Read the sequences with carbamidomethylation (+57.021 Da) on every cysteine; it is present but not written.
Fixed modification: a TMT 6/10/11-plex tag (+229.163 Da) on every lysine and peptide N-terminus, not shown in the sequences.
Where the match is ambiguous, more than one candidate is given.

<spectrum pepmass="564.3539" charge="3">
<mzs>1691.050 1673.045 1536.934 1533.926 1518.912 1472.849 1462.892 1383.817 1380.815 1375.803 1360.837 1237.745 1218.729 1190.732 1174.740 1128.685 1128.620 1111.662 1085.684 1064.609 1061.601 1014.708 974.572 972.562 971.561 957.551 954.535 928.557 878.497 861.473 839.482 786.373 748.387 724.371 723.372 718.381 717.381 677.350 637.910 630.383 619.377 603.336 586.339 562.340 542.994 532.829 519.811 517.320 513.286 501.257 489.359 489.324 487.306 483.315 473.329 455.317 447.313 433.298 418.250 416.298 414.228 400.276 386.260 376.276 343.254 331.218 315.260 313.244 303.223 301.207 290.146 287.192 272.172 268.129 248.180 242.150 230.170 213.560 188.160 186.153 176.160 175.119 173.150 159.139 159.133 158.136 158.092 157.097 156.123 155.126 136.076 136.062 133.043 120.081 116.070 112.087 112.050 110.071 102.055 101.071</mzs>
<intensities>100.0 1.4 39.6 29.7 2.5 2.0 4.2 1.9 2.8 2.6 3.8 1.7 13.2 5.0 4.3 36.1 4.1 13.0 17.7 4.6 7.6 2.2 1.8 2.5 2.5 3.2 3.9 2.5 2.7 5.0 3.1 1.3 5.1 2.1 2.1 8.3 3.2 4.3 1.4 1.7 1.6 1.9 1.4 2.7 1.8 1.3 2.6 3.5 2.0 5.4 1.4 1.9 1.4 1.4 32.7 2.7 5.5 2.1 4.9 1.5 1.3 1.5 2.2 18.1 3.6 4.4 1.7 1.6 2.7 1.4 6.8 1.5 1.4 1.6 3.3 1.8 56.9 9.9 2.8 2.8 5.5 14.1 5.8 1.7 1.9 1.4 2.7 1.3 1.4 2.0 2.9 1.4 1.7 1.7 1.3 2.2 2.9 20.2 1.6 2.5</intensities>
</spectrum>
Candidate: TSVCALKPK
Probability: 99%
Modified residues: only the fixed ones | Chemical formula: C67[13C]12H138N15[15N]3O19S | Precursor mass error: -1.3 ppm | Backbone bonds with an ion: 8 of 8 | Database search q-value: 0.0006 | From protein: Guanine nucleotide-binding protein subunit beta-like protein 1 (GNB1L, Q9BYB4) | Taxon: Homo sapiens | Observed mass: 1690.040 Da | Order not fixed by the main ion series: none
Labelled peaks:
C(cam) immonium	133.04
whole tag	230.17
a1	303.22
b1	331.22
y1	376.28
b2	418.25
y2-18	455.32
y2	473.33
a3	489.32
b3	517.32
b4	677.35
b5	748.39
b6	861.47
y5	1014.71
y6	1174.74
a7	1190.73
b7	1218.73
y8	1360.84
parent	1691.05

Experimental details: Sample: Homo sapiens. Sample conditions: material: esophageal biopsy; multiplexed: Barrett's esophagus, paired adjacent normal and non-Barrett's control biopsies. Digested with trypsin. Instrument used: Q Exactive HF-X. Processing: isotope clusters collapsed and converted to charge 1; other peaks left as measured.